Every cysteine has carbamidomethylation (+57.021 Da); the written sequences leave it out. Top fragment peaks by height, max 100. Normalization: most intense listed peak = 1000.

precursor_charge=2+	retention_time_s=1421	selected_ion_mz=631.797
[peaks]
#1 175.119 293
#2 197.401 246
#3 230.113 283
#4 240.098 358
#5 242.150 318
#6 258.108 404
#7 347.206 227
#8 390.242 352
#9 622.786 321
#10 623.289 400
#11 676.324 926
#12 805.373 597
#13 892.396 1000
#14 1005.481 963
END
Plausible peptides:
1) QELSEAEQ[+0.9840]ATR, probability 95%
Modifications: deamidation on Q8 | Formula: C50H83N15O23 | Calculated mass: 1261.5786 Da | Matched intensity: 86% | Protein's organism: Homo sapiens | Precursor neutral mass: 1261.579 Da
What each peak is: y1 at 175.119, a2 at 230.113, b2-H2O at 240.098, b2 at 258.108, y3 at 347.206, prec-H2O^2+ at 622.786, prec-NH3^2+ at 623.289, y6 at 676.324, y7 at 805.373, y8 at 892.396, y9 at 1005.481

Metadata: The sample originates from Homo sapiens. Sample details: material: depleted plasma; treatment: adalimumab; clinical group: axial spondyloarthritis, responder. Digestion protease: trypsin. Tandem mass spectra were obtained on Q Exactive HF.